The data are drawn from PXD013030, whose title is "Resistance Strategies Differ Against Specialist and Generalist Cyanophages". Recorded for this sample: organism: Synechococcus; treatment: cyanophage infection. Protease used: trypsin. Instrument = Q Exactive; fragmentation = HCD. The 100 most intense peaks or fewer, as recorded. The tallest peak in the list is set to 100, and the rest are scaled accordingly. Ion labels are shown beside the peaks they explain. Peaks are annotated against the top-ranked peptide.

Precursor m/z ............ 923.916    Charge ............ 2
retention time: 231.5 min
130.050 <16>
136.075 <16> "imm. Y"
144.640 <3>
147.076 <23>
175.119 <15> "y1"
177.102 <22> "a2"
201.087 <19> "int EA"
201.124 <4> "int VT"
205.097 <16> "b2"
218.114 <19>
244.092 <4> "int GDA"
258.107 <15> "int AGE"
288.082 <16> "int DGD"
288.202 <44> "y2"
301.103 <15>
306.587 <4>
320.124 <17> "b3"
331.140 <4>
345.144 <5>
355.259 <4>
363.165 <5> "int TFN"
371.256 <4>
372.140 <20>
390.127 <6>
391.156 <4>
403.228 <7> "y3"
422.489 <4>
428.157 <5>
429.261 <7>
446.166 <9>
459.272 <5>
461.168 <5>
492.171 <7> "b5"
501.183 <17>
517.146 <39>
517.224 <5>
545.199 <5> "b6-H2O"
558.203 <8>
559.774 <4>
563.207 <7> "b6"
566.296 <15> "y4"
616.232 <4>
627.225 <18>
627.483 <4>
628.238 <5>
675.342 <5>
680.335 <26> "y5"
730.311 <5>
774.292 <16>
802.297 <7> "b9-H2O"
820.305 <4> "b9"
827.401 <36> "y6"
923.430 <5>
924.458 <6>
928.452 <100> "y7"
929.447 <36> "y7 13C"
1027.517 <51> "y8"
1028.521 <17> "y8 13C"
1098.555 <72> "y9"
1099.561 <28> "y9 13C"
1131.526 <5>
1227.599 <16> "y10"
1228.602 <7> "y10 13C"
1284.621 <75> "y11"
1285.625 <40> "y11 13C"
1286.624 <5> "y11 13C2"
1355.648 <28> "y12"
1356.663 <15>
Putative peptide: GFDGDAGEAVTFNYDLR
Certainty: almost certain
Alternatives: nothing close
Molecular formula: C81H115N21O29
Monoisotopic mass: 1845.8170 Da
Explained intensity: 71%
Backbone bonds with an ion: 14 of 16
Precursor neutral mass: 1845.817 Da
Peptide ends: one end was not made by the enzyme
Residues whose order the peaks leave open: G1-F2, G4-D5